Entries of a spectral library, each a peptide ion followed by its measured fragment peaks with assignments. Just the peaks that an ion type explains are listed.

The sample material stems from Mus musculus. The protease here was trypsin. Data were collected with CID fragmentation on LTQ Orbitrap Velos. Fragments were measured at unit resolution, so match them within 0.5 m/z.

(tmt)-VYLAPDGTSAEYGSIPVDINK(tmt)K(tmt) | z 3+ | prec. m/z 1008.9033
481.0 238 y4++
492.4 97 b2
605.5 188 b3
636.6 625 y7++
658.3 93 b4-H2O or b11-H2O++
667.7 76 b11++
676.4 572 b4
677.4 212 b4 isotope
765.2 77 y10++
846.7 132 y11++
888.5 217 b6
889.6 117 b6 isotope
960.6 118 y4
1046.6 86 b8
1069.3 392 y16++
1075.6 102 y5
1156.7 90 y6-H2O
1175.0 223 y18++
1210.9 190 y19++
1267.6 142 y20++
1271.7 999 y7
1272.7 802 y7 isotope
1333.6 191 b11
1334.7 127 b11 isotope
1349.0 153 y21++
1528.9 77 y10
1529.9 80 y10 isotope
1753.8 100 b15
1754.8 97 b15 isotope
Reliability: 99%

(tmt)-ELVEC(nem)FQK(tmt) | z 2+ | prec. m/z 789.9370
331.3 136 a1
359.2 401 b1
376.3 257 y1
472.3 485 b2
504.3 154 y2
543.4 123 a3
571.4 513 b3
651.5 245 y3
700.4 635 b4
781.1 404 p-H2O++
879.4 690 y4
880.4 115 y4 isotope
928.4 235 b5
1008.4 999 y5
1009.5 179 y5 isotope
1075.5 197 b6
1107.5 664 y6
1108.6 111 y6 isotope
1203.5 364 b7
1220.6 659 y7
1221.5 296 y7 isotope
Reliability: 99%